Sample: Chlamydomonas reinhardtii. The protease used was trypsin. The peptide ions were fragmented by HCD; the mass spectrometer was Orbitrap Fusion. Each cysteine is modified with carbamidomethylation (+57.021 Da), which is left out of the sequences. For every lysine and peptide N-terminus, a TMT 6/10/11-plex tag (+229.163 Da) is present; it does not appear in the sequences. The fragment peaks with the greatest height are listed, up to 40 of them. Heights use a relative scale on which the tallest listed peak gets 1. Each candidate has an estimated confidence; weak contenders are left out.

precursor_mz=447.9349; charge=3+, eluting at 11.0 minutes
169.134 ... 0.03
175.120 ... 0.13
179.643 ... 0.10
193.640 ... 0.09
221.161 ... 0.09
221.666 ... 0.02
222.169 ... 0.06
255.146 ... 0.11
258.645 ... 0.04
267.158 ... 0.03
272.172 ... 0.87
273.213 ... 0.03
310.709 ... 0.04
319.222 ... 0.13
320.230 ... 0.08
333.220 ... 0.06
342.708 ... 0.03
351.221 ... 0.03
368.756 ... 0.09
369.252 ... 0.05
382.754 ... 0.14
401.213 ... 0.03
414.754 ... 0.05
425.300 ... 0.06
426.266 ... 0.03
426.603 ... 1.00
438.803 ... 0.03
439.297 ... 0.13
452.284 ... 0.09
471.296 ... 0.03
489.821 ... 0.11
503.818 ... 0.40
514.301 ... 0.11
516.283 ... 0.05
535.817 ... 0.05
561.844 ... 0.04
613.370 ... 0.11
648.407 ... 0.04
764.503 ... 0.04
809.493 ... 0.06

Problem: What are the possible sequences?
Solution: {"RM(ox)PVVIEPR": 0.99}

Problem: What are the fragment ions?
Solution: 426.603 prec-CH4SO 3+, 272.172 y2, 175.120 y1, 255.146 y2-NH3, 514.301 y4, 613.370 y5, 193.640 b1 2+, 809.493 y7, 414.754 b5 2+, 535.817 b7 2+, 516.283 b2-NH3, 764.503 b5-CH4SO, 258.645 b2-NH3 2+, 401.213 y3, 471.296 b6 2+, 267.158 b2 2+

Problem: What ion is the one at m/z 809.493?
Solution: The signal at m/z 809.493 is annotated y7: the last 7 residues (PVVIEPR), charge 1+.

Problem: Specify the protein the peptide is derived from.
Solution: Uncharacterized protein (CHLRE_09g392867v5, A0A2K3DCH9), residues 2723 to 2731 (not unique: other genes encoding it, 1).

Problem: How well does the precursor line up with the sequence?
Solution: The mass error is +2.0 ppm, as the calculated m/z is 447.9340.

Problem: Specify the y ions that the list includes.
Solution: y1, y2, y3, y4, y5 and y7.